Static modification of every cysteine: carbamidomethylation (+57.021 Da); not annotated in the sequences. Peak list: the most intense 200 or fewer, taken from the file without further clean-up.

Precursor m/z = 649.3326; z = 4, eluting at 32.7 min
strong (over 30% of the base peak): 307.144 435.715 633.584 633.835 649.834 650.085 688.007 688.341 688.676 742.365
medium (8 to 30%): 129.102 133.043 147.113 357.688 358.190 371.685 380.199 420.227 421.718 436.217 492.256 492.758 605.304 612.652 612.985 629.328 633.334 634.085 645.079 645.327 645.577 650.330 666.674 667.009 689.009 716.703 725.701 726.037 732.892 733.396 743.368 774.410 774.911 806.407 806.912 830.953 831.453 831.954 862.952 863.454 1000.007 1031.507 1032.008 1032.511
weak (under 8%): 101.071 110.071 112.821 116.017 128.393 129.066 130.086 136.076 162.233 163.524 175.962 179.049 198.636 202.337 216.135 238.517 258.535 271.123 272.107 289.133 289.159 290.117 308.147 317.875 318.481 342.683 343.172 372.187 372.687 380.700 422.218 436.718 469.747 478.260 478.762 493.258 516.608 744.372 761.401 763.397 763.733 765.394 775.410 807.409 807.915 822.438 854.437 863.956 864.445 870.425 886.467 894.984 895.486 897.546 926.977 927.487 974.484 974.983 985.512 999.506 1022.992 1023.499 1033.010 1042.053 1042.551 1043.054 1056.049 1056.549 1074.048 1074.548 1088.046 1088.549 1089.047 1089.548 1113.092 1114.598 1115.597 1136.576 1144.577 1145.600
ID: ADRVYHQLM(ox)GHRPQLENLLCK
Confidence: 99%
PTMs: oxidation on M9; Elemental formula: C111H180N36O32S2; Error: +0.3 ppm; Share of listed intensity explained: 69%; Protein's organism: Homo sapiens; Observed mass: 2593.301 Da; Residues whose order the peaks leave open: A1-R3, V4-Y5, G10-R12, P13-E16
What each peak is: 101.071 imm. Q | 110.071 imm. H | 129.102 y1-H2O | 130.086 y1-NH3 | 133.043 imm. C(cam) | 136.076 imm. Y | 147.113 y1 | 289.133 y2-H2O | 290.117 y2-NH3 | 307.144 y2 | 308.147 y2 13C | 343.172 b3 | 371.685 b6^2+ | 372.187 b6^2+ 13C | 372.687 b6^2+ 13C2 | 420.227 y3 | 435.715 b7^2+ | 436.217 b7^2+ 13C | 436.718 b7^2+ 13C2 | 492.256 b8^2+ | 492.758 b8^2+ 13C | 493.258 b8^2+ 13C2 | 605.304 b5 | 633.334 p-CH4SO^4+ | 633.584 p-CH4SO^4+ 13C | 633.835 p-CH4SO^4+ 13C2 | 634.085 p-CH4SO^4+ 13C3 | 645.079 p-NH3^4+ | 645.327 p-NH3^4+ 13C | 645.577 p-NH3^4+ 13C2 | 688.007 b17^3+ | 688.341 b17^3+ 13C | 688.676 b17^3+ 13C2 | 689.009 b17^3+ 13C3 | 725.701 b18^3+ | 726.037 b18^3+ 13C | 732.892 y12^2+ | 733.396 y12^2+ 13C | 742.365 b6 | 743.368 b6 13C | 744.372 b6 13C2 | 763.397 b19^3+ | 763.733 b19^3+ 13C | 774.410 y13-CH4SO^2+ | 774.911 y13-CH4SO^2+ 13C | 775.410 y13-CH4SO^2+ 13C2 | 806.407 y13^2+ | 806.912 y13^2+ 13C | 807.409 y13^2+ 13C2 | 807.915 y13^2+ 13C3 | 830.953 y14-CH4SO^2+ | 831.453 y14-CH4SO^2+ 13C | 831.954 y14-CH4SO^2+ 13C2 | 854.437 y14-NH3^2+ | 862.952 y14^2+ | 863.454 y14^2+ 13C | 863.956 y14^2+ 13C2 | 870.425 b7 | 894.984 y15-CH4SO^2+ | 895.486 y15-CH4SO^2+ 13C | 926.977 y15^2+ | 927.487 y15^2+ 13C | 974.484 b16^2+ | 974.983 b16^2+ 13C | 1022.992 b17-NH3^2+ | 1023.499 b17-NH3^2+ 13C | 1031.507 b17^2+ | 1032.008 b17^2+ 13C | 1032.511 b17^2+ 13C2 | 1033.010 b17^2+ 13C3 | 1088.046 b18^2+ | 1088.549 b18^2+ 13C | 1089.047 b18^2+ 13C2 | 1089.548 b18^2+ 13C3 | 1114.598 y9 | 1115.597 y9 13C

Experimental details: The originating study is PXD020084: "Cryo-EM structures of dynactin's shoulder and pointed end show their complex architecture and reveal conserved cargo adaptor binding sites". The specimen is from Homo sapiens. Structural study of the dynactin complex combining cryo-EM with crosslinking mass spectrometry to build models of the shoulder and pointed end. Purified dynactin was crosslinked with BS3, digested, and crosslinked peptides were enriched by strong cation exchange and size exclusion chromatography fractionation before LC-MS/MS; crosslinks support subunit assignment. Purified dynactin crosslinked with BS3, acetone precipitated, reduced, alkylated, Lys-C/trypsin digested; crosslinks enriched by SCX or peptide SEC fractionation; nanoLC on 50 cm EASY-Spray column, Orbitrap Fusion Lumos data-dependent acquisition. Sample conditions: run type: fraction series; material: purified dynactin complex from brain; treatment: BS3 crosslinking; dose: 1.5 mM BS3; time: 2 hours crosslinking at 4 °C; extract: strong cation exchange crosslink enrichment; fraction: SCX fractions 24-27. The protease used was trypsin. The mass spectrometer used for acquisition was Orbitrap Fusion Lumos.